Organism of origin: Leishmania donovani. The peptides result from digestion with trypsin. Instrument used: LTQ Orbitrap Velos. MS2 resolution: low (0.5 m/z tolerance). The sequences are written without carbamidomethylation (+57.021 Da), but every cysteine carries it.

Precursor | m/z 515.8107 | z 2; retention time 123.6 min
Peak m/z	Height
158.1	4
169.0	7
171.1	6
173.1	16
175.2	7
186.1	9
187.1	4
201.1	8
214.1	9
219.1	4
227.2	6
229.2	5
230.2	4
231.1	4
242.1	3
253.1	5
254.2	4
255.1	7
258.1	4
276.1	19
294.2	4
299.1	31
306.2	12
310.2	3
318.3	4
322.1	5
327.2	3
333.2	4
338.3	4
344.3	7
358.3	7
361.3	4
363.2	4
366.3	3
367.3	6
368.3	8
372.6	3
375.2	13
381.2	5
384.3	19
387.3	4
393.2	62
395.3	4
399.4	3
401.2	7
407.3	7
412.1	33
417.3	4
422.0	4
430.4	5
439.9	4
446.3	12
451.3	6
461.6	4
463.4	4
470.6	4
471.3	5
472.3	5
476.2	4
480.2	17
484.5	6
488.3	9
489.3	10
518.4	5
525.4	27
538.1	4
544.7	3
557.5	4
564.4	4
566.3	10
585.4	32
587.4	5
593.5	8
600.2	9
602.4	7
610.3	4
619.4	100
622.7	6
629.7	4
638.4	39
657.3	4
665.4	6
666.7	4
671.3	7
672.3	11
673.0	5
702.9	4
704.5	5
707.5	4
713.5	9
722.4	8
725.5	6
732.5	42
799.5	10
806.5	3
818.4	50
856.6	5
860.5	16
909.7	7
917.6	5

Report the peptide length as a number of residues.
Its length is 9 residues.

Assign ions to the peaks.
175.2: y1, 306.2: y2, 393.2: y3, 619.4: y5, 732.5: y6, 860.5: y7, 917.6: y8, 171.1: b2, 299.1: b3, 412.1: b4, 525.4: b5, 638.4: b6, 725.5: b7, 856.6: b8, 158.1: y1-17, 375.2: y3-18, 488.3: y4-18, 489.3: y4-17, 602.4: y5-17, 395.3: b4-17, 707.5: b7-18, 384.3: a4

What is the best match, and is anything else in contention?
1. IGQILLSMR (confident)

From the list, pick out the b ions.
b2, b3, b4, b5, b6, b7 and b8.

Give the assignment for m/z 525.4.
m/z 525.4: b5, the first 5 residues (IGQIL), charge 1+.

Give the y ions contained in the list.
y1, y2, y3, y5, y6, y7 and y8.